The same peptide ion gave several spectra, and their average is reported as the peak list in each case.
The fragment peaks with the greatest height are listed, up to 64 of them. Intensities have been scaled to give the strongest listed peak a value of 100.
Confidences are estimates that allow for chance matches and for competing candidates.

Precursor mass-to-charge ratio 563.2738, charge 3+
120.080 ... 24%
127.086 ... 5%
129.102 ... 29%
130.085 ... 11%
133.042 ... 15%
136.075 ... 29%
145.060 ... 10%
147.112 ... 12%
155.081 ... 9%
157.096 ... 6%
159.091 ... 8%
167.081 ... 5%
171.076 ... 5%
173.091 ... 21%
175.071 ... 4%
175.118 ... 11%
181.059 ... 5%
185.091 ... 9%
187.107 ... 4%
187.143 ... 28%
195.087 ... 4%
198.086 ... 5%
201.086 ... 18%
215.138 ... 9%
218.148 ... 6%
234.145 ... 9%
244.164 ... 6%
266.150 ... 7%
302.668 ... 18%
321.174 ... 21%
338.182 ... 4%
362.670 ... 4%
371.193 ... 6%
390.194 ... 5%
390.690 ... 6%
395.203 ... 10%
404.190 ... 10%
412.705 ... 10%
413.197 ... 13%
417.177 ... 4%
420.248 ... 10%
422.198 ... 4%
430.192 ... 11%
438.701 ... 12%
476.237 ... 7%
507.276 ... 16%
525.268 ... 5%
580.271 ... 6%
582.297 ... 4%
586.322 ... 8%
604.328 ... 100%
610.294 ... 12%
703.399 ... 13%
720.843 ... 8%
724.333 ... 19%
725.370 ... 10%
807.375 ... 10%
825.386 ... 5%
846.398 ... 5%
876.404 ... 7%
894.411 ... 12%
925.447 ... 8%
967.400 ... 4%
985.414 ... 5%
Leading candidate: SGIHSGANTC[Carbamidomethyl]VPSVSSK (confident)
Modified residues: carbamidomethylation on C10
Elemental formula: C68H114N22O26S
Monoisotopic mass: 1686.7995 Da
Intensity explained: 57%
From protein: Junction plakoglobin (JUP, P14923)
Protein's organism: Homo sapiens
Peaks accounted for: 129.102: y1-H2O; 130.085: y1-NH3; 133.042: immonium C(cam); 145.060: b2; 147.112: y1; 157.096: PS-CO internal; 167.081: PS-H2O internal; 175.071: SS internal; 185.091: PS internal; 187.107: SV internal; 234.145: y2; 302.668: y6(2+); 321.174: y3; 338.182: IHS internal; 362.670: b8(2+); 371.193: PSVS internal; 395.203: b4; 404.190: b9-H2O(2+); 413.197: b9(2+); 420.248: y4; 507.276: y5; 582.297: a7; 586.322: y6-H2O; 604.328: y6; 610.294: b7; 703.399: y7; 724.333: b8; 807.375: b9-H2O; 825.386: b9; 846.398: y8-NH3; 967.400: b10-H2O; 985.414: b10

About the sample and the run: Sampled organism(s): Homo sapiens. The peptide ions were fragmented by HCD.